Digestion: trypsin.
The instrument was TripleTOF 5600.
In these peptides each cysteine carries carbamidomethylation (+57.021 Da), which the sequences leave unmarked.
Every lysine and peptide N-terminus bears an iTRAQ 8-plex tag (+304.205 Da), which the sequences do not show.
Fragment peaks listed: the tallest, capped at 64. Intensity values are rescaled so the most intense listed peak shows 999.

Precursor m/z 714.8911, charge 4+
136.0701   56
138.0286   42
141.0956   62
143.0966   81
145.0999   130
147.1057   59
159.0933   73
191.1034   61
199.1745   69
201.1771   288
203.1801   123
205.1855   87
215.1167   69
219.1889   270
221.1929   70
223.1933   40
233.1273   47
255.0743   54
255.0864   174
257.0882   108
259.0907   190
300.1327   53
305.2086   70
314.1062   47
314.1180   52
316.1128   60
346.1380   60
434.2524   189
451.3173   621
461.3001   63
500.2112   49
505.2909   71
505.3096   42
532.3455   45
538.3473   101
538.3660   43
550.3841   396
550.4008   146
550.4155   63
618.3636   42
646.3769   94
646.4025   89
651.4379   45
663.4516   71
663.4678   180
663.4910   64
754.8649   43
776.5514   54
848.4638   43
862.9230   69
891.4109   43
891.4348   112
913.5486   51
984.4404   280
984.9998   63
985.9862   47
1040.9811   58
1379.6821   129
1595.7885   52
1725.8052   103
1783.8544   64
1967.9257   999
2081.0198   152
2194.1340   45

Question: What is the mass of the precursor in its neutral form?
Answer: It is 2855.535 Da, since (m/z − 1.00728) × 4 gives that value.

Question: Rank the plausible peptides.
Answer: EALTEMREDESEGADILLVK
Chance of being right: 99%

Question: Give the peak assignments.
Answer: 451.32 (y1), 550.38 (y2), 984.44 (b15++), 434.25 (b1), 663.47 (y3), 1379.68 (b9), 505.29 (b2), 1040.98 (b16++), 776.55 (y4), 891.41 (b13++), 848.46 (b5), 754.86 (b10++)

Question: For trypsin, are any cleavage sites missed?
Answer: n = 1; after R7.